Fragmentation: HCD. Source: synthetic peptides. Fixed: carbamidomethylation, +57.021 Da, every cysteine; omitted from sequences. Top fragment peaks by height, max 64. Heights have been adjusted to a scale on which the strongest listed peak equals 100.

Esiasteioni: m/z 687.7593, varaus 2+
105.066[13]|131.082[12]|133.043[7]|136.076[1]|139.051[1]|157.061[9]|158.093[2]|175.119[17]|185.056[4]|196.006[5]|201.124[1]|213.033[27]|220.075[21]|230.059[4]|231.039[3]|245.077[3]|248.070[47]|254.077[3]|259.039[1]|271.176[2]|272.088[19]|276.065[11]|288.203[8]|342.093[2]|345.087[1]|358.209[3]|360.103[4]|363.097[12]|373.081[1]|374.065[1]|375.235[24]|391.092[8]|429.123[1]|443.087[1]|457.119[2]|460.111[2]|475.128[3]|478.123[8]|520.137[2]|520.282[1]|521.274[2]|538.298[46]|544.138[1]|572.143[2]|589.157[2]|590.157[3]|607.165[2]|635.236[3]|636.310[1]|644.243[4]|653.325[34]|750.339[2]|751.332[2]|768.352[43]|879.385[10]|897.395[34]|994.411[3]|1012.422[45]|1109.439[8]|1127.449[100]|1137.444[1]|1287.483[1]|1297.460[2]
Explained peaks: 133.04 is imm. C(cam), 136.08 is imm. Y, 158.09 is y1-NH3, 175.12 is y1, 201.12 is internal-SL, 220.08 is a2, 230.06 is b2-H2O, 245.08 is internal-DE, 248.07 is b2, 271.18 is y2-NH3, 276.07 is internal-CD, 288.20 is y2, 342.09 is internal-DDE-H2O, 345.09 is b3-H2O, 358.21 is y3-NH3, 360.10 is internal-DDE, 363.10 is b3, 375.24 is y3, 391.09 is internal-CDD, 460.11 is b4-H2O, 475.13 is internal-DDED, 478.12 is b4, 520.14 is internal-CDDE, 521.27 is y4-NH3, 538.30 is y4, 589.16 is b5-H2O, 607.17 is b5, 635.24 is y10-H2O++, 644.24 is y10++, 653.33 is y5, 750.34 is y6-H2O, 751.33 is y6-NH3, 768.35 is y6, 879.39 is y7-H2O, 897.40 is y7, 994.41 is y8-H2O, 1012.42 is y8, 1109.44 is y9-H2O, 1127.45 is y9, 1287.48 is y10
Interpretation: SCDDEDDYSLR
Estimated probability: 0.99
Alternatives: none
Modified residues: only the fixed ones | Error: -0.1 ppm